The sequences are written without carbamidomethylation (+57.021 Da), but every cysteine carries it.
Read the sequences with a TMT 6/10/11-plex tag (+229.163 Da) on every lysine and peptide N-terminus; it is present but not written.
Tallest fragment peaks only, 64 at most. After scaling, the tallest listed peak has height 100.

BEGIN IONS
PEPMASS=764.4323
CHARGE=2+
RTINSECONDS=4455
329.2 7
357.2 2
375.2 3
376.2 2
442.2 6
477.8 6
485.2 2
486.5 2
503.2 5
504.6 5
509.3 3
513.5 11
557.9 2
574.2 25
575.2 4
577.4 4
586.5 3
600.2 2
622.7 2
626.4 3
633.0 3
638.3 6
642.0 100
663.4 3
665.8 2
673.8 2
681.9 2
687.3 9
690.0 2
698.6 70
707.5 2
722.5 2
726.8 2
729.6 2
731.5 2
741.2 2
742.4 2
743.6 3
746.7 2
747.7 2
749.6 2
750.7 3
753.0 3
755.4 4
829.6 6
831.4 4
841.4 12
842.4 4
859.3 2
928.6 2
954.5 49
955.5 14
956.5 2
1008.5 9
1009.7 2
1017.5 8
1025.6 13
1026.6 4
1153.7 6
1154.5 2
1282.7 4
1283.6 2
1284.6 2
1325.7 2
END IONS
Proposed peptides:
1. VEQIAAIAQELN - near certain, 99%
Modifications: only the fixed ones
Formula: C64[13C]4H115N16[15N]O22
Monoisotopic mass: 1526.8507 Da
Mass error: -0.4 ppm
Matched intensity: 38%
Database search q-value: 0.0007
Neutral mass: 1526.850 Da
Specificity: one end was not made by the enzyme
Order not shown by the fragments: E2-A6, L11-N12
Fragment ions: 329.2 is b1 | 375.2 is y3 | 485.2 is y4-H2O | 503.2 is y4 | 574.2 is y5 | 575.2 is y5 iso1 | 687.3 is y6 | 742.4 is a5 | 755.4 is p-H2O++ | 841.4 is b6 | 842.4 is b6 iso1 | 954.5 is b7 | 955.5 is b7 iso1 | 1008.5 is b8-NH3 | 1009.7 is b8-NH3 iso1 | 1025.6 is b8 | 1026.6 is b8 iso1 | 1153.7 is b9 | 1154.5 is b9 iso1 | 1282.7 is b10 | 1283.6 is b10 iso1

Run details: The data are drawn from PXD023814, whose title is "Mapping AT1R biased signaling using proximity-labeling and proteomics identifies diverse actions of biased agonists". The sample was obtained from Homo sapiens. Digestion of the proteins employed trypsin. Fragmentation type: CID. Expect fragment mass errors of up to 0.5 m/z.